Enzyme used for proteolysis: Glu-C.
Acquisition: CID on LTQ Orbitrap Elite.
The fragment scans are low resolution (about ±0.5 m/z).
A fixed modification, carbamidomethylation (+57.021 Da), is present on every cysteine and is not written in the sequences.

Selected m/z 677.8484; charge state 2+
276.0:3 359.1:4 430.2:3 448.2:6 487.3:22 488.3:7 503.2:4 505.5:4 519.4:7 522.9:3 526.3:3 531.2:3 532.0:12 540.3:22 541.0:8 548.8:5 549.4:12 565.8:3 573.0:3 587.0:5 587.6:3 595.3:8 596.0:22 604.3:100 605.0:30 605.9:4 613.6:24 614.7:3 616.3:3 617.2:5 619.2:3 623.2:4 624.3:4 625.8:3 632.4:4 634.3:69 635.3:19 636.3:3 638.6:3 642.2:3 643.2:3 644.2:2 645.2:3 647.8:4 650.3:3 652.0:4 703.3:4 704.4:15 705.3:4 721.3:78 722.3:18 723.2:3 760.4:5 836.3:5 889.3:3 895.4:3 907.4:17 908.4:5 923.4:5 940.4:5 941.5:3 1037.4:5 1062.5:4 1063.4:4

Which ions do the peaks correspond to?
y2+ = 276.0 | y4+ = 503.2 | y5+ = 634.3 | y7+ = 836.3 | y8+ = 907.4 | b3+ = 448.2 | b4+ = 519.4 | b6+ = 721.3 | b8+ = 923.4 | b9++ = 540.3 | b10++ = 604.3 | y5-H2O+ = 616.3 | y5-NH3+ = 617.2 | y8-H2O+ = 889.3 | y10-H2O++ = 605.0 | b3-H2O+ = 430.2 | b6-H2O+ = 703.3 | b6-NH3+ = 704.4 | b9-NH3+ = 1062.5 | b10-H2O++ = 595.3 | a8+ = 895.4 | y5+ M+1 = 635.3 | b6-NH3+ M+1 = 705.3 | b6+ M+1 = 722.3 | y8+ M+1 = 908.4

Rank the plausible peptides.
KYRASDMARKE, 0.99

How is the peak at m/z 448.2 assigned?
m/z 448.2 is b3+: the first 3 residues (KYR), charge 1+.

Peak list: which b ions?
b3, b4, b6, b8, b9 and b10.